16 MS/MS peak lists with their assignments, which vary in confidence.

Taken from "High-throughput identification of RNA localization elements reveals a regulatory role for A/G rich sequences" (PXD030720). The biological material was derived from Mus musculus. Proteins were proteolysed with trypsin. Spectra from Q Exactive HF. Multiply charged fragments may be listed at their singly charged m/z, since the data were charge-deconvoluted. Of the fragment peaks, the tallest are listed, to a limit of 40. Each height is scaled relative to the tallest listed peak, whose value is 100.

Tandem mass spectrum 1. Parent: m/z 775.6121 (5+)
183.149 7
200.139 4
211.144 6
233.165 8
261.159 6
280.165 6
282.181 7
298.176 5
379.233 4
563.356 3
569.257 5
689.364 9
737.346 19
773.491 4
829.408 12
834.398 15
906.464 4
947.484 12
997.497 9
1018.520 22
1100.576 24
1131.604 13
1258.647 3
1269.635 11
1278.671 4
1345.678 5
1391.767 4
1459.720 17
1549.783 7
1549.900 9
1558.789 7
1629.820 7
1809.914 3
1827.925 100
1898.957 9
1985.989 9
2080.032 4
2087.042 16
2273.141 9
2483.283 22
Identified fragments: 689.36 = y6; 1100.58 = y10; 1258.65 = y12 +SA; 1345.68 = y13 +S; 1459.72 = y14 +N; 1558.79 = y15 +V; 1629.82 = y16 +A; 1827.93 = y18 +PT; 1898.96 = y19 +A; 1985.99 = y20 +S; 2087.04 = y21 +T; 2273.14 = y23 +SV; 2483.28 = y25 +PL; 261.16 = b2 +IF; 829.41 = b8; 997.50 = b10 +PA; 1278.67 = b13 +PLA; 1391.77 = b14 +L; 1809.91 = y18-H2O; 233.17 = a2; 183.15 = int. PL-CO; 211.14 = int. PL; 280.17 = int. PLS-H2O; 282.18 = int. APL; 298.18 = int. PLS; 379.23 = int. PAPL; 563.36 = int. PAPLAL; 569.26 = int. PPESSA
Putative peptide: IFPPESSAPAPLALPLSVTSAPTAVNSSAPADKPLSNMK (90%)
Modifications: none
Molecular formula: C173H281N43O55S
Precursor mass error: +0.2 ppm
Species: Mus musculus

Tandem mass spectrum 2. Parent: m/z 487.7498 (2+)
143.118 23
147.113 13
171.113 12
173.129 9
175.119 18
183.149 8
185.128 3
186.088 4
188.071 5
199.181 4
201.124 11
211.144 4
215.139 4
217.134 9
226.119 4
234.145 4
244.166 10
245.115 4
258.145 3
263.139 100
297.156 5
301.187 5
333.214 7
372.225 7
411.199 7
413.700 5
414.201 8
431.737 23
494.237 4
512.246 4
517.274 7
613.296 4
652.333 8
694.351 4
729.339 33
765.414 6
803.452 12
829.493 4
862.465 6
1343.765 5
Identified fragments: none made
Putative peptide: no reliable match

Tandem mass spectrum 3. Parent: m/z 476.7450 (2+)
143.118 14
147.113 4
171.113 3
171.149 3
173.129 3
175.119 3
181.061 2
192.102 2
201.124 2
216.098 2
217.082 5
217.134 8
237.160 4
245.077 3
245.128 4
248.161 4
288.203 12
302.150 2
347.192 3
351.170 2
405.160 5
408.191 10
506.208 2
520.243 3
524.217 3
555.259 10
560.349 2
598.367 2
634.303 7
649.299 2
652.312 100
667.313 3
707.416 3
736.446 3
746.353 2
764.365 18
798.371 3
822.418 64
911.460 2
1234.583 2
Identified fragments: none made
Putative peptide: unassigned

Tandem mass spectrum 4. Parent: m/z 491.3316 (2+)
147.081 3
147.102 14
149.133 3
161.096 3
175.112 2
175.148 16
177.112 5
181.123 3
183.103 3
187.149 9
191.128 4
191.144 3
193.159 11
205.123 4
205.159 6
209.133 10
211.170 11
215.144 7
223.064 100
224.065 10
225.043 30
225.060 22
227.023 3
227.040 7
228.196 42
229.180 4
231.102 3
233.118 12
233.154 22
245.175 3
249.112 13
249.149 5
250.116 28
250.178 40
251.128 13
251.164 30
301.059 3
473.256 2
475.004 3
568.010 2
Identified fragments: none made
Putative peptide: no confident match

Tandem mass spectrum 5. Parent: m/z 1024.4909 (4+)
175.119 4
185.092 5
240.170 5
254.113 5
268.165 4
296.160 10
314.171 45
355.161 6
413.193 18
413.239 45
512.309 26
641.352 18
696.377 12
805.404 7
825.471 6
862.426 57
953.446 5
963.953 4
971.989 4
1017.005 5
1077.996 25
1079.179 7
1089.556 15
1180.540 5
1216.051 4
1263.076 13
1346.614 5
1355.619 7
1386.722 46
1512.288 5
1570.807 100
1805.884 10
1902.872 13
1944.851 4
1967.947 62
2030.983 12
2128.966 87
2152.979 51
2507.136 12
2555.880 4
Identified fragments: 175.12 = y1 +R; 805.40 = y7; 862.43 = y8 +G; 1089.56 = y10 +NL; 1386.72 = y13 +PSL; 1570.81 = y15 +PS; 971.99 = y19^2+; 413.19 = b3 +FQH; 2152.98 = b19; 1263.08 = b23^2+; 2507.14 = b23-H2O; 1346.61 = b25-NH3^2+; 185.09 = int. PS; 296.16 = int. EAI-H2O; 314.17 = int. EAI
Putative peptide: FQHPNTDMLQEKPSSPSPMPSSTPSPSLNLGSTEEAIR (60%); or none of these (40%)

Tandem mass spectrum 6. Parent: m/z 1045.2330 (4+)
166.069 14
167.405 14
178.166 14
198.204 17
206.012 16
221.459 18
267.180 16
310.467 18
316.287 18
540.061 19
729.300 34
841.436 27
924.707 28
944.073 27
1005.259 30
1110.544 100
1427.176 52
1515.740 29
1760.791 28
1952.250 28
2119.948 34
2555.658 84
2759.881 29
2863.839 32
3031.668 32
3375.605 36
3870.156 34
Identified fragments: 841.44 = y7; 1110.54 = y10 +PGD
Putative peptide: EIAEQADEDNIVDAAENNSGEQRPMEIVPGDPENKEPK (60%); or none of these (40%)

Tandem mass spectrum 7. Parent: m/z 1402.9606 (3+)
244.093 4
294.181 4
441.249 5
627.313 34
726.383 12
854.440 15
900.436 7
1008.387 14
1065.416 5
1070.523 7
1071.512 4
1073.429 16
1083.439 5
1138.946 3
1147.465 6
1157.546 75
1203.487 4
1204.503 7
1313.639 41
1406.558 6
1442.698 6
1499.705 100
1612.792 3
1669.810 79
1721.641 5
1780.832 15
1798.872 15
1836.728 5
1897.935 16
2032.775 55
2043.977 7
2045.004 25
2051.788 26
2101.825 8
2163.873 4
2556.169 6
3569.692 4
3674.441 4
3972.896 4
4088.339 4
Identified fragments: 294.18 = y2 +FK; 441.25 = y3 +F; 627.31 = y5 +GE; 726.38 = y6 +V; 854.44 = y7 +Q; 1070.52 = y9 +TD; 1157.55 = y10 +S; 1313.64 = y12 +GV; 1442.70 = y13 +E; 1499.71 = y14 +G; 1612.79 = y15 +L; 1669.81 = y16 +G; 2043.98 = y19 +FVQ; 1203.49 = b11; 1721.64 = b16; 2163.87 = b20; 1780.83 = y17-NH3; 2032.78 = b19-H2O; 1073.43 = b20-H2O^2+; 1147.47 = b21-NH3^2+; 244.09 = int. DQ
Putative peptide: DYGPRPDADSESDNSDNNTIFVQGLGEGVSTDQVGEFFK (90%)
Modifications: none
Molecular formula: C179H264N48O70
Precursor mass error: +0.6 ppm
Species: Mus musculus

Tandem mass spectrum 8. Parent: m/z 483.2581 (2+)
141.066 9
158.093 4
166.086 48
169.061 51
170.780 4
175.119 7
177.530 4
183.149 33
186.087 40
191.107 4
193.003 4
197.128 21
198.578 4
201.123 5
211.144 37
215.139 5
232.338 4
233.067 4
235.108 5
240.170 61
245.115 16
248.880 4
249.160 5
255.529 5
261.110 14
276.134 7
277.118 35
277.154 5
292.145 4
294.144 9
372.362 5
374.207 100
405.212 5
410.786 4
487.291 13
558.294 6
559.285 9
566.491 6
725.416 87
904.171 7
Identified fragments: none made
Putative peptide: no peptide assigned

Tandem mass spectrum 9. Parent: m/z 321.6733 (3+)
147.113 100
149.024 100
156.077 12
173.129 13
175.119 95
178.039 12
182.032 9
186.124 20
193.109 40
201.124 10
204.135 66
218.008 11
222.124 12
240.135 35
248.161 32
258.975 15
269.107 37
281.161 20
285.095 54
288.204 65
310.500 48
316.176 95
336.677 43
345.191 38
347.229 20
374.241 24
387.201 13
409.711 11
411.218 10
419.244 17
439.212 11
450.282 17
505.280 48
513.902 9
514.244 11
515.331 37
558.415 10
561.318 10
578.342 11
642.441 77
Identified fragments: none made
Putative peptide: unassigned

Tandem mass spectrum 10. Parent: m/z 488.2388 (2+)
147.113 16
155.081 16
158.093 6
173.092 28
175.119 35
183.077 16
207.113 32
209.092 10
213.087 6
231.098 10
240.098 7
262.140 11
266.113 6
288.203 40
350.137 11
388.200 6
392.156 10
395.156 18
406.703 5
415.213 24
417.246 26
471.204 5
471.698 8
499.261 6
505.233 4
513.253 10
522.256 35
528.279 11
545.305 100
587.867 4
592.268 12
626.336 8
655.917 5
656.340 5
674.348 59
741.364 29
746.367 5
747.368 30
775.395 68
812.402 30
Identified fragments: 175.12 = y1 +R; 288.20 = y2 +I; 417.25 = y3 +E; 545.31 = y4 +Q; 674.35 = y5 +E; 775.40 = y6 +T; 388.20 = y6^2+; 158.09 = y1-NH3; 528.28 = y4-NH3; 656.34 = y5-H2O; 183.08 = b2-H2O; 173.09 = a2; 213.09 = int. TE-H2O; 231.10 = int. TE
Putative peptide: EATEQEIR (98%)
Modifications: none
Molecular formula: C39H66N12O17
Precursor mass error: -3.9 ppm

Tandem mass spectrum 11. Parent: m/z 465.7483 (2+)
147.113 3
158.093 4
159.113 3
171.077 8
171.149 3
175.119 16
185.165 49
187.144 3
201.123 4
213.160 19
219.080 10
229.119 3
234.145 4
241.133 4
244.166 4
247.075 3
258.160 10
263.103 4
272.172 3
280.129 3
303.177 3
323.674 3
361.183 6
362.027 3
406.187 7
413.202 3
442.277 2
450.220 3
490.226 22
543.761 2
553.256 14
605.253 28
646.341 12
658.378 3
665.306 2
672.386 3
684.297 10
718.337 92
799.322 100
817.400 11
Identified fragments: 175.12 = y1 +R; 361.18 = y3 +DA; 490.23 = y4 +E; 718.34 = y6 +DI; 817.40 = y7 +V; 213.16 = b2 +LV; 158.09 = y1-NH3; 185.17 = a2; 201.12 = int. DI-CO; 229.12 = int. DI
Putative peptide: LVDIEDAR (70%); or none of these (30%)

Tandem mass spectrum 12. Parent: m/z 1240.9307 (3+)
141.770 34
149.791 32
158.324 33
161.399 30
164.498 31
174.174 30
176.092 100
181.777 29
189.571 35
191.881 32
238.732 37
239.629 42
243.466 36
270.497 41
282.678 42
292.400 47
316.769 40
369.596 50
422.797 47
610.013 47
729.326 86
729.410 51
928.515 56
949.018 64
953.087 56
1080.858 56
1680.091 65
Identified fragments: none made
Putative peptide: unknown

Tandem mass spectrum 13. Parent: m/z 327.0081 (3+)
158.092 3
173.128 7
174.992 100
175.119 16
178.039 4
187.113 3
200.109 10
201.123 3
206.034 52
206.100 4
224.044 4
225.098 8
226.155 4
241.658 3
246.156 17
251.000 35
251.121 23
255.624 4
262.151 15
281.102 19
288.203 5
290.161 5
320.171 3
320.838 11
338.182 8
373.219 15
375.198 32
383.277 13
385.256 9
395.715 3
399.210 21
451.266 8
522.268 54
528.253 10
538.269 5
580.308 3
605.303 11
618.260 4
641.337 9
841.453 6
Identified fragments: none made
Putative peptide: unidentified

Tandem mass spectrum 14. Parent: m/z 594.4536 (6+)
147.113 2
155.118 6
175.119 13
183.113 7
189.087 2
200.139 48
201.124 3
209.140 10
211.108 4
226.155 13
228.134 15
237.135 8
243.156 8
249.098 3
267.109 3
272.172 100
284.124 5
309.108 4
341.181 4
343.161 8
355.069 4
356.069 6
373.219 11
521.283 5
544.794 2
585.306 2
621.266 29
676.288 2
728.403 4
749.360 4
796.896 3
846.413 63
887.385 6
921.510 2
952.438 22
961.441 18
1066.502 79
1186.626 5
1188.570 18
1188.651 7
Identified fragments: none made
Putative peptide: unassigned

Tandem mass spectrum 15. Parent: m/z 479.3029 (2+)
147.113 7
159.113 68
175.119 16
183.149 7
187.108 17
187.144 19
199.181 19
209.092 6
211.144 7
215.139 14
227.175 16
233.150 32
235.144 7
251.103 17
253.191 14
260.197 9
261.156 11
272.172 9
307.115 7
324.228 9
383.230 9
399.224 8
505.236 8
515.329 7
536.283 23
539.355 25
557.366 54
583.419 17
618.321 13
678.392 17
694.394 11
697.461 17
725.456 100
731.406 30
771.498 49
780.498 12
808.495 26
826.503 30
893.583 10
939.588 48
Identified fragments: 147.11 = y1 +K; 260.20 = y2 +L; 771.50 = y7; 187.11 = b2 +SV; 159.11 = a2
Putative peptide: SVSLPLTLK (40%); or none of these (60%)

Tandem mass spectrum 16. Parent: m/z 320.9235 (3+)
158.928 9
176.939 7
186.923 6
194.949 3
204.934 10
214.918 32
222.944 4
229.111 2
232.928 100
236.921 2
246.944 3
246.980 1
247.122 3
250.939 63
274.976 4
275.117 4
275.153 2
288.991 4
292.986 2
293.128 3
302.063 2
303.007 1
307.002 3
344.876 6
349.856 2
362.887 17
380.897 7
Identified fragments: none made
Putative peptide: unidentified